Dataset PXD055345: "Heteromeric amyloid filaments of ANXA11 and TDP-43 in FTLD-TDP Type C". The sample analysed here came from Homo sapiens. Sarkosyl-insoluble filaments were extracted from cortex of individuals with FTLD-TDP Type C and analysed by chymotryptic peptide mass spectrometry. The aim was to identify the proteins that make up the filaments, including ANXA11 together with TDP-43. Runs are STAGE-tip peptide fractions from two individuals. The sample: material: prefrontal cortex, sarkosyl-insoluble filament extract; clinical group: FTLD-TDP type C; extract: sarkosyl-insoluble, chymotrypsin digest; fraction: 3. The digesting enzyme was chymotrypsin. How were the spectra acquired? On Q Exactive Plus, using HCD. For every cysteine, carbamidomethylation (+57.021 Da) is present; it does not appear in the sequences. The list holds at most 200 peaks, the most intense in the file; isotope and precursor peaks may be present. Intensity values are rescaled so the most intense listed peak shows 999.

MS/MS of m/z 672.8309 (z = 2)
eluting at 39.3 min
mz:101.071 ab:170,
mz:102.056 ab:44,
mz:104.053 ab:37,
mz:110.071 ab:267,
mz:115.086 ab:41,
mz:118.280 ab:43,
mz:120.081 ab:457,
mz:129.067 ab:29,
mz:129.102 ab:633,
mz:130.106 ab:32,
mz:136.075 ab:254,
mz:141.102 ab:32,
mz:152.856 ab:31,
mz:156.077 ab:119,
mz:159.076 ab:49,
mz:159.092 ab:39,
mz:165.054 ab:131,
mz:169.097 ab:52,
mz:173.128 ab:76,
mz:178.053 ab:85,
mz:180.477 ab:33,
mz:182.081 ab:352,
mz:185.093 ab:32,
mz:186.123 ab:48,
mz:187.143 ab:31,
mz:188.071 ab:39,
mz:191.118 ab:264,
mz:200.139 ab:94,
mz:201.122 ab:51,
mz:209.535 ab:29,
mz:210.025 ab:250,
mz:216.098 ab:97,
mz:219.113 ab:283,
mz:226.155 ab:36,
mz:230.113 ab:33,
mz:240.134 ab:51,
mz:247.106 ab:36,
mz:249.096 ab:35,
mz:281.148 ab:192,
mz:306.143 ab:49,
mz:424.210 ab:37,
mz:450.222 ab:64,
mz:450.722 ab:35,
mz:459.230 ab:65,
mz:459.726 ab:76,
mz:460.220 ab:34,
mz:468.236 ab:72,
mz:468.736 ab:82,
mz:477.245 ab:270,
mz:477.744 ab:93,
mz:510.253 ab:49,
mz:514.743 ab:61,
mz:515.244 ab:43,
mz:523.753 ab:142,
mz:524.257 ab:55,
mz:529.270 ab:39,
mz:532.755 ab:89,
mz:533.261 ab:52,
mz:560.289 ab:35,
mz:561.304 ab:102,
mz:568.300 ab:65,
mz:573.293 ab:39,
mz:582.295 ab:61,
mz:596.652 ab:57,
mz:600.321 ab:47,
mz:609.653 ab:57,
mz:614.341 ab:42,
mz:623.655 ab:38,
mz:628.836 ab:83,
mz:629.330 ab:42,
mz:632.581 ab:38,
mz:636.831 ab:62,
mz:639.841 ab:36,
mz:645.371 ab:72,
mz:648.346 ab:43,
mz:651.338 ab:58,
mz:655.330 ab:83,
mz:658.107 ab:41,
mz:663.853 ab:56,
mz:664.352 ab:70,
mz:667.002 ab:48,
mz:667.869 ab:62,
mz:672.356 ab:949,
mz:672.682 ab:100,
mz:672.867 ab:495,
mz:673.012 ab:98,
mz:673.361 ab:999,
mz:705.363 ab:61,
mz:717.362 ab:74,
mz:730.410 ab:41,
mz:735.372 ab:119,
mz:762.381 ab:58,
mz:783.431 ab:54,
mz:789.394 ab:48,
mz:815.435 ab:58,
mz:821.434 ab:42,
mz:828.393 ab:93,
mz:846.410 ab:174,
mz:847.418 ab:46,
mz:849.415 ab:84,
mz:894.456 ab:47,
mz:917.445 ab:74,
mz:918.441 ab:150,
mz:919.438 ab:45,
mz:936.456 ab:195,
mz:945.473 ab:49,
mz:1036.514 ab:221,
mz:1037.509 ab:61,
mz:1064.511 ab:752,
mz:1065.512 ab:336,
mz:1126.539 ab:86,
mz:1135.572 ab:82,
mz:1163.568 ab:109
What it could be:
1. FASVRSGGSSQVY, confident
PTMs: none | Backbone bonds with an ion: 10 of 12 | Neutral mass: 1343.647 Da | Stretches of unproven order: F1-A2, V4-R5
Peaks accounted for: y1+ = 182.081, y2+ = 281.148, y11+ = 1126.539, b2+ = 219.113, b3+ = 306.143, b5+ = 561.304, b6+ = 648.346, b7+ = 705.363, b8+ = 762.381, b9+ = 849.415, b10+ = 936.456, b10++ = 468.736, b11+ = 1064.511, b11++ = 532.755, b12+ = 1163.568, b12++ = 582.295, b10-H2O+ = 918.441, b10-H2O++ = 459.726, b10-NH3++ = 460.220, b11-H2O++ = 523.753, b12-H2O++ = 573.293, a2+ = 191.118, a11+ = 1036.514, a12+ = 1135.572, int. AS = 159.076, int. SQ = 216.098, imm(Q) = 101.071, imm(F) = 120.081, imm(Y) = 136.075, b11-H2O++ isotope = 524.257, b11++ isotope = 533.261, b10-H2O+ isotope = 919.438, a11+ isotope = 1037.509, b11+ isotope = 1065.512